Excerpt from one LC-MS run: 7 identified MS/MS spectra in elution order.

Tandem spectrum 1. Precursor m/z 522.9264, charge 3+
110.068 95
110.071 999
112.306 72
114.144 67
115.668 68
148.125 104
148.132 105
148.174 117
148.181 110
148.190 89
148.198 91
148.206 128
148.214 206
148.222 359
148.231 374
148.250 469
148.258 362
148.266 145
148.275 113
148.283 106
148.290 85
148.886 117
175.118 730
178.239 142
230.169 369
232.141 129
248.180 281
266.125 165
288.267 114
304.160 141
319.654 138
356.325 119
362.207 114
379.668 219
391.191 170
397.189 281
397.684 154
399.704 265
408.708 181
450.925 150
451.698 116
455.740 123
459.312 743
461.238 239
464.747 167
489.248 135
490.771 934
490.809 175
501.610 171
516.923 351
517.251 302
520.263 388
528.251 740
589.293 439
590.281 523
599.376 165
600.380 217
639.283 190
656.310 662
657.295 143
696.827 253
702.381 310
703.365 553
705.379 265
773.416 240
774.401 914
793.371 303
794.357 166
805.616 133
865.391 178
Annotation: 175.118 [y1 +R], 391.191 [y3 +TD], 528.251 [y4 +H], 656.310 [y5 +Q], 793.371 [y6 +H], 397.189 [y6^2], 489.248 [y8^2 +IA], 461.238 [b2 +[+229.1629]-AC[+57.0215]], 590.281 [b3 +Q[+0.9840]], 703.365 [b4 +I], 774.401 [b5 +A], 520.263 [b7^2 +HQ], 696.827 [b10^2 +HTD], 639.283 [y5-NH3], 319.654 [y5-H2O^2], 516.923 [p-H2O^3], 517.251 [p-NH3^3], 266.125 [HQ internal], 110.071 [H immonium], 230.169 [tag ion]
Hits:
#1 [+229.1629]-AC[+57.0215]Q[+0.9840]IAHQHTDR: highly likely
Protein match: Cytochrome P450 family 4 subfamily A member 11 (CYP4A11, A0ABI7ZPL5)

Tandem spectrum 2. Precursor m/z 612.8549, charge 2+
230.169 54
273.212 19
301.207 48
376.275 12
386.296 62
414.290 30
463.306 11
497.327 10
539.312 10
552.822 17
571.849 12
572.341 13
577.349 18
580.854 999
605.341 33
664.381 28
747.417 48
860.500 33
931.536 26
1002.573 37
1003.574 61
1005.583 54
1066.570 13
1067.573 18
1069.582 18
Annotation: 376.275 [y1 +K[+229.1629]], 463.306 [y2 +S], 577.349 [y3 +N], 664.381 [y4 +S], 301.207 [b1 +[+229.1629]-A], 414.290 [b2 +I], 747.417 [y5-CH4SO], 860.500 [y6-CH4SO], 497.327 [b3-CH4SO], 273.212 [a1], 386.296 [a2], 580.854 [p-CH4SO^2], 230.169 [tag ion]
Hits:
#1 [+229.1629]-AIM[+15.9949]SNSK[+229.1629]: highly likely
Protein match: Globin A1 (GLNA1, M3WVZ4)

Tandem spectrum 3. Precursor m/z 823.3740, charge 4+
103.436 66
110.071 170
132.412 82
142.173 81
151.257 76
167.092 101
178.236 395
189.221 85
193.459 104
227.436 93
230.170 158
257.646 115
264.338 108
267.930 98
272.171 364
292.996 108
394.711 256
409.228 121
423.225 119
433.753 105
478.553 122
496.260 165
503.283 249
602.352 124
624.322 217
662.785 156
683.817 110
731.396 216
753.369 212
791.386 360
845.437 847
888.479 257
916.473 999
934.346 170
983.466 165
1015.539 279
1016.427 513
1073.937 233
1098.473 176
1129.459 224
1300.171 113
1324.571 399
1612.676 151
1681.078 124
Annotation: 272.171 [y2 +PR], 409.228 [y3 +H], 496.260 [y4 +S], 624.322 [y5 +Q], 753.369 [y6 +E], 1098.473 [y10], 1324.571 [y12 +PE], 662.785 [y12^2], 1612.676 [y15 +C[+57.0215]GA], 1016.427 [y20^2], 1073.937 [y21^2 +N[+0.9840]], 503.283 [b2 +[+229.1629]-LC[+57.0215]], 602.352 [b3 +V], 731.396 [b4 +E], 845.437 [b6 +GG], 916.473 [b7 +A], 1015.539 [b8 +V], 983.466 [b18^2], 1129.459 [y22-NH3^2], 888.479 [a7], 110.071 [H immonium], 230.170 [tag ion]
Hits:
#1 [+229.1629]-LC[+57.0215]VEGGAVQN[+0.9840]GPAGHC[+57.0215]GAPEGGC[+57.0215]AEQSHPR as its M+1 isotope: highly likely
Protein match: Raftlin, lipid raft linker 1 (RFTN1, A0ABI7YM21)

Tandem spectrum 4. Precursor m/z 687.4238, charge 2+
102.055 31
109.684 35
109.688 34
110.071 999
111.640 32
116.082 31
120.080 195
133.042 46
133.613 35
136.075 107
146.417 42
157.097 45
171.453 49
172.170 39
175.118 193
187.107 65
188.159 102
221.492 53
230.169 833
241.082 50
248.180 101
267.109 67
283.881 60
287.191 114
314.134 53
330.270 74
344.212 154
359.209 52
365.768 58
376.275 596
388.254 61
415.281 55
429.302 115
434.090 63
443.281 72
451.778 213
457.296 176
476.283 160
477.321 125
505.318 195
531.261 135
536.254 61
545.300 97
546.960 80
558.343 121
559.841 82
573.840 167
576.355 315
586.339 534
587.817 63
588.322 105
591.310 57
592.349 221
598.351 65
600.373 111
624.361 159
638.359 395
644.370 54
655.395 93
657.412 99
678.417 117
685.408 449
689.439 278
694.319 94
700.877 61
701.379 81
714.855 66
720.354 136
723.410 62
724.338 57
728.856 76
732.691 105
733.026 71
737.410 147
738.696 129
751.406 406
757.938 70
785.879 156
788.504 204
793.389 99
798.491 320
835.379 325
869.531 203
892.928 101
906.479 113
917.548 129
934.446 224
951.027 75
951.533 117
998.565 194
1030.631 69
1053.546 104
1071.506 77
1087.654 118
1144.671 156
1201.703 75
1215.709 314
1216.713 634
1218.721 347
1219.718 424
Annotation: 376.275 [y1 +K[+229.1629]], 505.318 [y2 +E], 576.355 [y3 +A], 689.439 [y4 +L], 788.504 [y5 +V], 917.548 [y6 +E], 1030.631 [y7 +L], 1087.654 [y8 +G], 287.191 [b1 +[+229.1629]-G], 344.212 [b2 +G], 457.296 [b3 +L], 586.339 [b4 +E], 685.408 [b5 +V], 798.491 [b6 +L], 869.531 [b7 +A], 998.565 [b8 +E], 558.343 [y3-H2O], 429.302 [a3], 657.412 [a5], 678.417 [p-H2O^2], 102.055 [E immonium], 230.169 [tag ion]
Hits:
#1 [+229.1629]-GGLEVLAEK[+229.1629]: almost certain

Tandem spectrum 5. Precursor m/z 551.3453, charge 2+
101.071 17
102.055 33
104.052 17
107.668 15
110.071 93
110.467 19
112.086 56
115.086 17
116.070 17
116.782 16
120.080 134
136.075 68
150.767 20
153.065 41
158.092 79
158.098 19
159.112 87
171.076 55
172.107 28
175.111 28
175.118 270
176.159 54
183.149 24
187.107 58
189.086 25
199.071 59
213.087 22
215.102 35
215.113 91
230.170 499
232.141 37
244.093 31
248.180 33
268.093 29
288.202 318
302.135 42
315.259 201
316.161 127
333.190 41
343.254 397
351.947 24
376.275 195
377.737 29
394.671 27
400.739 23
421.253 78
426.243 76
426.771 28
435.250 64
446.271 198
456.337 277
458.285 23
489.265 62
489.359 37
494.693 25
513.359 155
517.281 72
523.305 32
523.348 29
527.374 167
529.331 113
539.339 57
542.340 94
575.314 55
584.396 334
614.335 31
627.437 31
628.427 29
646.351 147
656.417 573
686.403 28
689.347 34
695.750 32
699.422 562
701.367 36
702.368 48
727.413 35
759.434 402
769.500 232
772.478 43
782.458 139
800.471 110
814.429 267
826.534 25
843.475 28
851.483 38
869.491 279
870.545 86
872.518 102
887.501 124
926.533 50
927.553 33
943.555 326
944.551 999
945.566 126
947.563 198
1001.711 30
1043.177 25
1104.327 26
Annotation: 175.118 [y1 +R], 232.141 [y2 +G], 333.190 [y3 +T], 446.271 [y4 +L], 575.314 [y5 +E], 646.351 [y6 +A], 759.434 [y7 +L], 343.254 [b1 +[+229.1629]-I], 456.337 [b2 +L], 527.374 [b3 +A], 656.417 [b4 +E], 769.500 [b5 +L], 870.545 [b6 +T], 158.092 [y1-NH3], 215.113 [y2-NH3], 316.161 [y3-NH3], 315.259 [a1], 542.340 [p-H2O^2], 102.055 [E immonium], 112.086 [R-NH3 immonium], 230.170 [tag ion]
Hits:
#1 [+229.1629]-ILAELTGR: almost certain

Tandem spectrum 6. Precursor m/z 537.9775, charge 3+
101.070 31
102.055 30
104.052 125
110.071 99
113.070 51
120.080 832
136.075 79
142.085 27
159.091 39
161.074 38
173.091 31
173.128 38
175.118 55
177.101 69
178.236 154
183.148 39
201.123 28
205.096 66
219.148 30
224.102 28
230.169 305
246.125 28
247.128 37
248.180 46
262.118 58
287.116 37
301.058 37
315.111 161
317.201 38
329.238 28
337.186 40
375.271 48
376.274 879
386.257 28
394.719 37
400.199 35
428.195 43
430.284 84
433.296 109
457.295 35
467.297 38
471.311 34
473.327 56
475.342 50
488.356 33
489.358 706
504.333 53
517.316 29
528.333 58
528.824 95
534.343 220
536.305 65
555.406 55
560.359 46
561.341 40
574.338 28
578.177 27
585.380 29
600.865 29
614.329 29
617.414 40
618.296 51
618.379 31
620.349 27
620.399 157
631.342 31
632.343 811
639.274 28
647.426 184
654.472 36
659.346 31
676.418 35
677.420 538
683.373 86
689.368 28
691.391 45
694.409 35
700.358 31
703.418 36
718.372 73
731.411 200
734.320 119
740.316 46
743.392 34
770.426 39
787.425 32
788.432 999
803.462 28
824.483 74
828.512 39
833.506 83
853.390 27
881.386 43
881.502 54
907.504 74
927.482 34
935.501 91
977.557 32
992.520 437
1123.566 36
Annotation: 376.274 [y1 +K[+229.1629]], 489.358 [y2 +L], 620.399 [y3 +M], 677.420 [y4 +G], 824.483 [y5 +F], 881.502 [y6 +G], 317.201 [b1 +[+229.1629]-S], 430.284 [b2 +I], 517.316 [b3 +S], 632.343 [b4 +D], 731.411 [b5 +V], 788.432 [b6 +G], 935.501 [b7 +F], 992.520 [b8 +G], 1123.566 [b9 +M], 614.329 [b4-H2O], 770.426 [b6-H2O], 703.418 [a5], 907.504 [a7], 173.128 [IS-CO internal], 177.101 [GF-CO internal], 201.123 [IS internal], 205.096 [GF internal], 262.118 [GFG internal], 104.052 [M immonium], 120.080 [F immonium], 230.169 [tag ion]
Hits:
#1 [+229.1629]-SISDVGFGMLK[+229.1629]: almost certain
Protein match: Alkylglycerone-phosphate synthase (AGPS, A0ABI7ZJ06)

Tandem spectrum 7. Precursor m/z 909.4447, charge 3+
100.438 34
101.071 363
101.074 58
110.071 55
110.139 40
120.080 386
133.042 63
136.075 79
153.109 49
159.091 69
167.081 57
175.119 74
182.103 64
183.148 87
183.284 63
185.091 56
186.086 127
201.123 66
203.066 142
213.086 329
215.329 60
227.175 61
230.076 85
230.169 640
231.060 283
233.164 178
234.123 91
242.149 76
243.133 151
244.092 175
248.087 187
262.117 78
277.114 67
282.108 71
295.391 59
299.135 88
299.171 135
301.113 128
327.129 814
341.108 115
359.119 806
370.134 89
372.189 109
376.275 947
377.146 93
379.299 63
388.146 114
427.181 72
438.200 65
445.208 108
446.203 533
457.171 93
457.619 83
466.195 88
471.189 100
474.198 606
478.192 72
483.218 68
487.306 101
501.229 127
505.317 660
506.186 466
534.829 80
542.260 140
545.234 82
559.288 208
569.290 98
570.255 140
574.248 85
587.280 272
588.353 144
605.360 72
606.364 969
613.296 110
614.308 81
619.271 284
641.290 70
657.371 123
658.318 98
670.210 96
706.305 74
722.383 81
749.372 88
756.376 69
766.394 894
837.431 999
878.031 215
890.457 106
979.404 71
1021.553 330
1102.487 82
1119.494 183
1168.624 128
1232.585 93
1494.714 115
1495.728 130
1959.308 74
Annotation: 376.275 [y1 +K[+229.1629]], 505.317 [y2 +E], 606.364 [y3 +T], 766.394 [y4 +C[+57.0215]], 837.431 [y5 +A], 1021.553 [y7 +IA], 1168.624 [y8 +F], 231.060 [b2 +DD], 359.119 [b3 +Q], 506.186 [b4 +F], 619.271 [b5 +L], 706.305 [b6 +S], 1119.494 [b10], 1232.585 [b11 +L], 487.306 [y2-H2O], 588.353 [y3-H2O], 749.372 [y4-NH3], 890.457 [y6-H2O], 341.108 [b3-H2O], 203.066 [a2], 478.192 [a4], 185.091 [PD-CO internal], 186.086 [GQ internal], 201.123 [LS internal], 213.086 [PD internal], 227.175 [LL internal], 230.076 [DN internal], 234.123 [NF-CO internal], 242.149 [QL internal], 244.092 [DQ internal], 262.117 [NF internal], 299.171 [GQL internal], 301.113 [DGQ internal], 327.129 [PDN internal], 377.146 [DNF internal], 388.146 [SDGQ internal], 474.198 [PDNF internal], 587.280 [PDNFI internal], 658.318 [PDNFIA internal], 101.071 [Q immonium], 120.080 [F immonium], 133.042 [C(cam) immonium], 230.169 [tag ion]
Hits:
#1 DDQFLSDGQLLPDNFIAAC[+57.0215]TEK[+229.1629]: almost certain
Protein match: S-formylglutathione hydrolase (ESD, A0ABI7ZFB1)

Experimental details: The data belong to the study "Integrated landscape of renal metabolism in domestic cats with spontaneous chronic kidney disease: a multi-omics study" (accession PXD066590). This one is from Felis catus. Sample details: material: kidney cortex. Digestion: trypsin. Tandem mass spectra were obtained on Orbitrap Fusion Lumos.